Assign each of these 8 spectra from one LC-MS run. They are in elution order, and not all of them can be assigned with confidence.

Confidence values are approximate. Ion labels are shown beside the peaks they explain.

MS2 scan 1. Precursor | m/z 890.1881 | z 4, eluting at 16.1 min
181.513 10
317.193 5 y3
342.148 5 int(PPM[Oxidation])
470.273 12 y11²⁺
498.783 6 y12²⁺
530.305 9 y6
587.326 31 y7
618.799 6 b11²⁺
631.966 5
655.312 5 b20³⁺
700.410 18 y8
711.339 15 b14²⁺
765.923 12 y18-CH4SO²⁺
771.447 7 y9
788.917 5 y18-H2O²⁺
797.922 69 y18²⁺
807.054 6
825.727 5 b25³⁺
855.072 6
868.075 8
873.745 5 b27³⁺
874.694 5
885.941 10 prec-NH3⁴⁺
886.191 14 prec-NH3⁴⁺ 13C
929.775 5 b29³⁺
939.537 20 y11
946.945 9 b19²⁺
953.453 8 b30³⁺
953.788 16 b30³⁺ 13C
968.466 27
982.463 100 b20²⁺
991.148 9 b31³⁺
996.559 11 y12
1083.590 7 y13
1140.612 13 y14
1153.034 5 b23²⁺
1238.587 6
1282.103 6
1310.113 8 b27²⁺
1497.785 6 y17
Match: MARPTRHPSSDGGAPPYGGAPPM[Oxidation]LGSGPAALGGGVAAR - fairly high
Modifications: oxidation on M23; Precursor mass error: -5.1 ppm; Intensity explained: 85%; Bond coverage: 15 of 37

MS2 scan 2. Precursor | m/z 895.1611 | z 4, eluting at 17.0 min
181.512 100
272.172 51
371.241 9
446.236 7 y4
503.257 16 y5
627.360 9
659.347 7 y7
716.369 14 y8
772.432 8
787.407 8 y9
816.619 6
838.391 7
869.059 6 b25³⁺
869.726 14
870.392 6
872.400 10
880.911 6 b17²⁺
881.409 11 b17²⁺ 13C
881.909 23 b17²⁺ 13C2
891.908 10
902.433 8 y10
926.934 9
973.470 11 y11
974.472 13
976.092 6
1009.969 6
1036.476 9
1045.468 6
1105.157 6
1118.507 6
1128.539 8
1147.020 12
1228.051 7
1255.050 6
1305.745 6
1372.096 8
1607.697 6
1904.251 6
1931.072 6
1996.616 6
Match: LYISHM[Oxidation]HAAAEGFGTASPGPGC[Carbamidomethyl]YNVADAGGVGSPSR - low

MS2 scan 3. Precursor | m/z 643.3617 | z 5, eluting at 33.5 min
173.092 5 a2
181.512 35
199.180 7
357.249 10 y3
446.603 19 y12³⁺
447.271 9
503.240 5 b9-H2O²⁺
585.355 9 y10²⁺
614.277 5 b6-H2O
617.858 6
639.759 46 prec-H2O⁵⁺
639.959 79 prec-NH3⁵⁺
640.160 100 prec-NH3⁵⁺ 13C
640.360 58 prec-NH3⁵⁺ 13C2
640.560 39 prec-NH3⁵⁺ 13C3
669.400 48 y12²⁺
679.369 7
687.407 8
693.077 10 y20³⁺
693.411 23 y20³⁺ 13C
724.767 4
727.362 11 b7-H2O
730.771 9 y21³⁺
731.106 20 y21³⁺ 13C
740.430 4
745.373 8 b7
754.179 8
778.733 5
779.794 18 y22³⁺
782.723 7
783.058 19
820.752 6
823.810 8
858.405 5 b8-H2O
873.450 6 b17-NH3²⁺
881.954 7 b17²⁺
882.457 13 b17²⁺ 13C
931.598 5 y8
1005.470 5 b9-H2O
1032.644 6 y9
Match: EASKESIMFLAGIKDAALPAHTSIFVKPIK - fairly high
Modifications: none; Precursor mass error: +1.3 ppm; Intensity explained: 81%; Bond coverage: 10 of 29

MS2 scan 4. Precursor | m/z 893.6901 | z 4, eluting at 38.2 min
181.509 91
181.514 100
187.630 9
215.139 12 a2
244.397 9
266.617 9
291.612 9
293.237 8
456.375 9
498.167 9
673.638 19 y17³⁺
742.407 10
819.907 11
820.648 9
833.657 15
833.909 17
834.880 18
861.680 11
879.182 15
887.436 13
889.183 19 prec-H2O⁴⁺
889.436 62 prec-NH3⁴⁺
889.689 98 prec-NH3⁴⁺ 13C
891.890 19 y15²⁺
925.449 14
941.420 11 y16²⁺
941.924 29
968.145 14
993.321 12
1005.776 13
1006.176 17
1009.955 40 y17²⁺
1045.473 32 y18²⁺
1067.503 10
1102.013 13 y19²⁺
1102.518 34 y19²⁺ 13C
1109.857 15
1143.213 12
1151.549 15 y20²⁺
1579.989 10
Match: ELGEELKDVGSIVIAHVDC[Carbamidomethyl]TTDRDVC[Carbamidomethyl]TNAQVK - low

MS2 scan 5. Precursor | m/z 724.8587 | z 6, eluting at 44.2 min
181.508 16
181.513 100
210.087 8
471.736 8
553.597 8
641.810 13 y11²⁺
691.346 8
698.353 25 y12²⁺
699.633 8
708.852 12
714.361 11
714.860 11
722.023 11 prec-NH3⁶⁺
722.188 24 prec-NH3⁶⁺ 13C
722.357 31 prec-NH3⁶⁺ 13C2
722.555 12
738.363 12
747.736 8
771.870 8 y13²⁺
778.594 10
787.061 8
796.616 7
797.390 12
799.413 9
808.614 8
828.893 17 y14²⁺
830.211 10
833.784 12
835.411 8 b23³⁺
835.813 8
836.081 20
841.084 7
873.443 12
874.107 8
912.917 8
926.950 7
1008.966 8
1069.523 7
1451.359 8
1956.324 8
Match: ATLADHEQM[Oxidation]LGGKDPLMVHTLTQLANM[Oxidation]LEDRAEGEALHR - very low; alternatively ATLADHEQMLGGKDPLM[Oxidation]VHTLTQLANM[Oxidation]LEDRAEGEALHR - very low
The fragments leave the site open.

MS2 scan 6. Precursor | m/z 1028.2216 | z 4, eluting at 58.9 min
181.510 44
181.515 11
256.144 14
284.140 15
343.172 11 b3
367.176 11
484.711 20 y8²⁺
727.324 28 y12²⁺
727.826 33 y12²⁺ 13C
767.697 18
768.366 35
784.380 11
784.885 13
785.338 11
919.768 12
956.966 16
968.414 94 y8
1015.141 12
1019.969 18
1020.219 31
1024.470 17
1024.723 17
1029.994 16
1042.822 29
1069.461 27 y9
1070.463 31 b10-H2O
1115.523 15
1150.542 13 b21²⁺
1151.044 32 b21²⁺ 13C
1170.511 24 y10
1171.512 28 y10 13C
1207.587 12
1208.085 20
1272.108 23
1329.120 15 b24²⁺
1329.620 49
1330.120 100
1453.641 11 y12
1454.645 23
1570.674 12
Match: RGEPPFSMDANLLHISYEGNALEDPWTTPDDSMFTR - low

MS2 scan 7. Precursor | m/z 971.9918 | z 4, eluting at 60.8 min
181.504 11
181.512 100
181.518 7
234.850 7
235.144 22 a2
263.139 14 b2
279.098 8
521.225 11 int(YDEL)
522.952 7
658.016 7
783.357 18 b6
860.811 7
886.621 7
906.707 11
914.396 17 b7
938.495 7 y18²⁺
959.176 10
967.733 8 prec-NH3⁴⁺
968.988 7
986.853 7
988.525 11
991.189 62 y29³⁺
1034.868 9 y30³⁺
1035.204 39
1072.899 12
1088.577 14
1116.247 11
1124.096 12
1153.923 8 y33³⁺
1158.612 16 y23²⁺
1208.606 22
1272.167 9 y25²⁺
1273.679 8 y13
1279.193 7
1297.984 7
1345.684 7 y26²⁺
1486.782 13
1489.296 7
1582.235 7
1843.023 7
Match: YVYDELMPAIM[Oxidation]NLAAQAVTQHVHGSGALLQQTGSVR - fairly high
Modifications: oxidation on M11; Precursor mass error: +0.8 ppm; Intensity explained: 37%; Bond coverage: 9 of 35

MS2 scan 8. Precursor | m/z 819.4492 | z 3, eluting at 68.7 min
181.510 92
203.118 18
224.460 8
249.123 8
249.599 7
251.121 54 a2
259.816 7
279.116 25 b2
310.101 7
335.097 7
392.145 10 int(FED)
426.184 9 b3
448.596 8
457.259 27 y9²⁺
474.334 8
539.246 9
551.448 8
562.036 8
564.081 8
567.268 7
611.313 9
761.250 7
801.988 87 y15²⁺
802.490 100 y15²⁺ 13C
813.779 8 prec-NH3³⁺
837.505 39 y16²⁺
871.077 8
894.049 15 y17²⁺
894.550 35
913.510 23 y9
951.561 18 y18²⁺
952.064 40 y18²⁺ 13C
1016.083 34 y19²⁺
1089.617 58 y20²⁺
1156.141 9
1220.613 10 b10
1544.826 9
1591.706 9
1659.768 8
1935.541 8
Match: FMFEDLAPLRPLLPTADVLAAR - fairly high
Modifications: none; Precursor mass error: -1.6 ppm; Intensity explained: 64%; Bond coverage: 8 of 21

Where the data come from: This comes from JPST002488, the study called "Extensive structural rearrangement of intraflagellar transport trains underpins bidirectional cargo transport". The material is from Chlamydomonas reinhardtii. The study determines the structure of retrograde intraflagellar transport trains in Chlamydomonas cilia using cryo-electron tomography and in situ cross-linking mass spectrometry. Cilia from a temperature-sensitive dynein-2 mutant, shifted to the restrictive temperature to enrich retrograde trains, were cross-linked with DSSO during deciliation. Size-exclusion fractions of the digest were analysed by LC-MS in two independent preparations. Protein digestion was performed with trypsin. Mass spectrometer: Orbitrap Eclipse.